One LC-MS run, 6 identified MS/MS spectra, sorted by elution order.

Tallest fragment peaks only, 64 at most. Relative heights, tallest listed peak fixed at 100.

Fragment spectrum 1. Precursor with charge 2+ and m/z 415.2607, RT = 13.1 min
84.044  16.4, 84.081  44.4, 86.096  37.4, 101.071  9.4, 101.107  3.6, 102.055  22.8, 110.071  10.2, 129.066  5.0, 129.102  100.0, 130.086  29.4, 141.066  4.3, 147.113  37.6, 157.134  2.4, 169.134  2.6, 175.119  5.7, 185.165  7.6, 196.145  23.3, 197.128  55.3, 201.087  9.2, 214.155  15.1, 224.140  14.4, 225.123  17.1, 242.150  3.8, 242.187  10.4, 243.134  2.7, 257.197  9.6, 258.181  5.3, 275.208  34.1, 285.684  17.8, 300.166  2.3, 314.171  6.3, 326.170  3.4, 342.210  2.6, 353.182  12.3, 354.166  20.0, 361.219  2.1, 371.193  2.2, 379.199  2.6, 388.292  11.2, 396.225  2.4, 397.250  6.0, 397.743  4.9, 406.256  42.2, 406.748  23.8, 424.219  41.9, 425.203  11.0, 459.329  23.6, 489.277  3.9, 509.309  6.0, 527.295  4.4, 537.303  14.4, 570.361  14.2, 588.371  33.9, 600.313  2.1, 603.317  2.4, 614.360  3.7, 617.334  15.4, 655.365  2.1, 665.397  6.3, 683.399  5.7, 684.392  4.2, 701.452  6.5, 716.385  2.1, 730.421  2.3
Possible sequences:
1) QLEAIKK (confidence 0.99)
Formula: C37H68N10O11
Bond coverage: 6 of 6
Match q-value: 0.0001
Fragment ions: 147.113 = y1; 275.208 = y2; 388.292 = y3; 459.329 = y4; 588.371 = y5; 701.452 = y6; 242.150 = b2; 371.193 = b3; 342.210 = b6^2; 129.102 = y1-H2O; 130.086 = y1-NH3; 257.197 = y2-H2O; 258.181 = y2-NH3; 570.361 = y5-H2O; 285.684 = y5-H2O^2; 224.140 = b2-H2O; 225.123 = b2-NH3; 353.182 = b3-H2O; 354.166 = b3-NH3; 424.219 = b4-H2O; 425.203 = b4-NH3; 537.303 = b5-H2O; 665.397 = b6-H2O; 101.071 = a1; 214.155 = a2; 406.256 = prec-H2O^2; 406.748 = prec-NH3^2; 201.087 = int(EA); 242.187 = int(IK); 243.134 = int(LE); 314.171 = int(LEA); 84.044 = imm(E-H2O); 84.081 = imm(K-NH3); 86.096 = imm(L/I); 101.107 = imm(K); 102.055 = imm(E)

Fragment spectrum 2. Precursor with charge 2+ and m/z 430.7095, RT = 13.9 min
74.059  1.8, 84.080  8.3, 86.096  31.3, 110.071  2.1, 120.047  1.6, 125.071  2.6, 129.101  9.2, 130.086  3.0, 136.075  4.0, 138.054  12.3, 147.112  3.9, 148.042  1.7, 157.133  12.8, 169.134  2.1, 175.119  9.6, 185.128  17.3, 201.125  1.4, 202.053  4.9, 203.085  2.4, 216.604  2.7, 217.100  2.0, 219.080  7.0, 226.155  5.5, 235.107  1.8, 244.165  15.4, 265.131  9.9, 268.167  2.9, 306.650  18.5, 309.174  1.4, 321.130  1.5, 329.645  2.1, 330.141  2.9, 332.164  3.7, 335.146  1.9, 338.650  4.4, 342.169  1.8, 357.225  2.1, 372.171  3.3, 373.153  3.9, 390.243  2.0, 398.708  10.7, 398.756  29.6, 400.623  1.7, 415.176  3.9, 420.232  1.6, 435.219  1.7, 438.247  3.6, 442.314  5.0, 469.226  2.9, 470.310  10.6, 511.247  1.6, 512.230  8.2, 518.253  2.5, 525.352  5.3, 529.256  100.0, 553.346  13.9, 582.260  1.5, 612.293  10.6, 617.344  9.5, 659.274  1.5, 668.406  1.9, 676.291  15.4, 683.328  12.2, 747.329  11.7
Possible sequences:
1) IAM(ox)PPC(cam)R (confidence 0.99)
Formula: C35H61N11O10S2
Bond coverage: 5 of 6
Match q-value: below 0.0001
Fragment ions: 175.119 = y1; 335.146 = y2; 529.256 = y4; 265.131 = y4^2; 676.291 = y5; 338.650 = y5^2; 747.329 = y6; 185.128 = b2; 332.164 = b3; 415.176 = y3-NH3; 511.247 = y4-H2O; 512.230 = y4-NH3; 612.293 = y5-CH4SO; 306.650 = y5-CH4SO^2; 683.328 = y6-CH4SO; 268.167 = b3-CH4SO; 157.133 = a2; 398.708 = prec-CH4SO^2; 219.080 = int(AM(ox)); 86.096 = imm(L/I)

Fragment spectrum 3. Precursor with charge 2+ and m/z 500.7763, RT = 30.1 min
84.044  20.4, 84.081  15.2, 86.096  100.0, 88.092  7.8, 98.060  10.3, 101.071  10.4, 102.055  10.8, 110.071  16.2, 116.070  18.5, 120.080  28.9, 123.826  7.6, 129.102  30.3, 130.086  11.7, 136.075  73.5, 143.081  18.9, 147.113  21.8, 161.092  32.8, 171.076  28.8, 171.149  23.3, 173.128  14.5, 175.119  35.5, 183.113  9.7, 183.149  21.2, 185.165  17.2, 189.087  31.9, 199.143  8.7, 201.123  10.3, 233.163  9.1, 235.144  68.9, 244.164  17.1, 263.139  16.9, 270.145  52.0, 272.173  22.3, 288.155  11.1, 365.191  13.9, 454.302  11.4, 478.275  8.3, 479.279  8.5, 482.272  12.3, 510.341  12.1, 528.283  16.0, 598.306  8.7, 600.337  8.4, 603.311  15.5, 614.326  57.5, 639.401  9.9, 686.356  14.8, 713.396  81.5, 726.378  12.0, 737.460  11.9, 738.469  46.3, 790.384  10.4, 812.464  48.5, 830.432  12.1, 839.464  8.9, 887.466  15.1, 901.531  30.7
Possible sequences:
1) STVVDPNLR (confidence 0.98)
Formula: C42H73N13O15
Bond coverage: 4 of 8
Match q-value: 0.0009
Fragment ions: 175.119 = y1; 614.326 = y5; 713.396 = y6; 812.464 = y7; 189.087 = b2; 288.155 = b3; 482.272 = y4-NH3; 171.076 = b2-H2O; 270.145 = b3-H2O; 161.092 = a2; 86.096 = imm(L/I)

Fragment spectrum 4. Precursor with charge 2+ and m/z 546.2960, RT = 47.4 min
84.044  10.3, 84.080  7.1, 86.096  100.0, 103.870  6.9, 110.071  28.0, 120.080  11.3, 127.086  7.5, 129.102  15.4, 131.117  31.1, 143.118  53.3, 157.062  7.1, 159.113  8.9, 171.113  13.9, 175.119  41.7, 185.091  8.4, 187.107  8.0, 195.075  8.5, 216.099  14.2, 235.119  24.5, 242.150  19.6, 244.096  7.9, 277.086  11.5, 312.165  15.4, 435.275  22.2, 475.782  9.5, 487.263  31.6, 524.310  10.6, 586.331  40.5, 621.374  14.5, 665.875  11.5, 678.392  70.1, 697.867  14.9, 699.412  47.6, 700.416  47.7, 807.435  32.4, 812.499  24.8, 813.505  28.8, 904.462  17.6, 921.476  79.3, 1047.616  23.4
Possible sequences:
1) AVNEGSVFLR (confidence 0.99)
Formula: C48H78N14O15
Bond coverage: 6 of 9
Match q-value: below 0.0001
Fragment ions: 175.119 = y1; 435.275 = y3; 621.374 = y5; 678.392 = y6; 807.435 = y7; 921.476 = y8; 171.113 = b2; 904.462 = y8-NH3; 143.118 = a2; 159.113 = int(SV-CO); 187.107 = int(SV); 84.044 = imm(E-H2O); 86.096 = imm(L/I); 120.080 = imm(F)

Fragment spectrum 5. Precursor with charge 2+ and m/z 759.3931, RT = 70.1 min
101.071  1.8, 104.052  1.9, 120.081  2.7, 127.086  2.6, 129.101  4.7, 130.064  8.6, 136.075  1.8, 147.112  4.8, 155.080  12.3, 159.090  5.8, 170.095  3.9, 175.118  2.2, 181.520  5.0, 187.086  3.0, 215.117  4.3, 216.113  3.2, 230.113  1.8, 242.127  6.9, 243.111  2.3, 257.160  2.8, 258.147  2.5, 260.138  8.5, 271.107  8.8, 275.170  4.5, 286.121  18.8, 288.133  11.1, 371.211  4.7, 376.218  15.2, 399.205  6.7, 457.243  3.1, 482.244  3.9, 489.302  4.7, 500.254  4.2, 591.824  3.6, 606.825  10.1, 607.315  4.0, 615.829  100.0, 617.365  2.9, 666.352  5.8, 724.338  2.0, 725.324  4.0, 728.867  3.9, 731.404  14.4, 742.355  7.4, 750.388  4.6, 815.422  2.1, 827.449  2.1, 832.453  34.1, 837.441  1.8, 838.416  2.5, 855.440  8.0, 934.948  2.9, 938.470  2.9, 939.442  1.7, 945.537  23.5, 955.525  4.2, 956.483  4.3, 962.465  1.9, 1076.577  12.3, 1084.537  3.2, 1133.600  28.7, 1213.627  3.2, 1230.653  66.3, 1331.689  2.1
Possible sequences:
1) WTPGMLTNQITQK (confidence 0.99)
Formula: C67H108N18O20S
Bond coverage: 12 of 12
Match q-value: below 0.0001
Fragment ions: 147.112 = y1; 275.170 = y2; 376.218 = y3; 489.302 = y4; 617.365 = y5; 731.404 = y6; 832.453 = y7; 945.537 = y8; 1076.577 = y9; 1133.600 = y10; 1230.653 = y11; 615.829 = y11^2; 1331.689 = y12; 666.352 = y12^2; 288.133 = b2; 129.101 = y1-H2O; 257.160 = y2-H2O; 258.147 = y2-NH3; 815.422 = y7-NH3; 1213.627 = y11-NH3; 606.825 = y11-H2O^2; 607.315 = y11-NH3^2; 260.138 = a2; 750.388 = prec-H2O^2; 127.086 = int(PG-CO); 155.080 = int(PG); 230.113 = int(TQ); 286.121 = int(PGM); 399.205 = int(PGML); 457.243 = int(LTNQ); 500.254 = int(PGMLT); 101.071 = imm(Q); 104.052 = imm(M); 159.090 = imm(W)

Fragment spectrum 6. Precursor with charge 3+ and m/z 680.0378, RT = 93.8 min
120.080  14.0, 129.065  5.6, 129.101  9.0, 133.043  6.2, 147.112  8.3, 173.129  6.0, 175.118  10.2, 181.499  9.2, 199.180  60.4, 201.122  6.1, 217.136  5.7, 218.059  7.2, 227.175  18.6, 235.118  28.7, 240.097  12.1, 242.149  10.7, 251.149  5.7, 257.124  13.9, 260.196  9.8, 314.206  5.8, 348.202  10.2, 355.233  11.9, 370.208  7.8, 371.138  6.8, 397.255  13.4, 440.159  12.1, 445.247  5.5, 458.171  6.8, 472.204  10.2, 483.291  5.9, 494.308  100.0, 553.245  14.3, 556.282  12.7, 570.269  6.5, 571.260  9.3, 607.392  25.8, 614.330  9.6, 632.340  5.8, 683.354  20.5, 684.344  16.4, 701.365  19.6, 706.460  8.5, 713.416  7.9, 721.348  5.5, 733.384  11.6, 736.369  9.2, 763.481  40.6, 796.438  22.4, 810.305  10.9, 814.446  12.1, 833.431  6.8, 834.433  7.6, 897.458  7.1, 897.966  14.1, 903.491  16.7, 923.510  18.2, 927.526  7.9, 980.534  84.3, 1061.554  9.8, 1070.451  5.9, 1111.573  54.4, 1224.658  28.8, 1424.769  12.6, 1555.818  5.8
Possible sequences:
1) IIQQMSILMGC(cam)GVLPHLK (confidence 0.99)
Formula: C90H156N24O23S3
Bond coverage: 16 of 17
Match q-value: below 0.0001
Fragment ions: 147.112 = y1; 260.196 = y2; 397.255 = y3; 494.308 = y4; 607.392 = y5; 706.460 = y6; 763.481 = y7; 923.510 = y8; 980.534 = y9; 1111.573 = y10; 1224.658 = y11; 1424.769 = y13; 1555.818 = y14; 227.175 = b2; 355.233 = b3; 483.291 = b4; 614.330 = b5; 701.365 = b6; 814.446 = b7; 927.526 = b8; 129.101 = y1-H2O; 833.431 = y15-H2O^2; 897.458 = y16-H2O^2; 683.354 = b6-H2O; 796.438 = b7-H2O; 199.180 = a2; 173.129 = int(SI-CO); 201.122 = int(SI); 218.059 = int(GC(cam)); 235.118 = int(PH); 242.149 = int(IQ); 251.149 = int(HL); 257.124 = int(QQ); 314.206 = int(SIL); 348.202 = int(LPH); 370.208 = int(IQQ); 445.247 = int(MSIL); 133.043 = imm(C(cam)); 897.966 = y16-H2O^2+i

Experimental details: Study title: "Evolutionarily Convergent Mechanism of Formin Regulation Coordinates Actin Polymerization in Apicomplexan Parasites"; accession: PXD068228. The biological material was derived from Toxoplasma gondii ME49. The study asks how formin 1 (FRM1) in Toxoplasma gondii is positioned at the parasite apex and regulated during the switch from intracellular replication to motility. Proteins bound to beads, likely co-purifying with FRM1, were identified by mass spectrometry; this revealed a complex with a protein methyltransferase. Conditions of this sample: strain: ME49; extract: in-gel tryptic digest. The proteins were cleaved with trypsin. Mass spectrometer: Orbitrap Eclipse.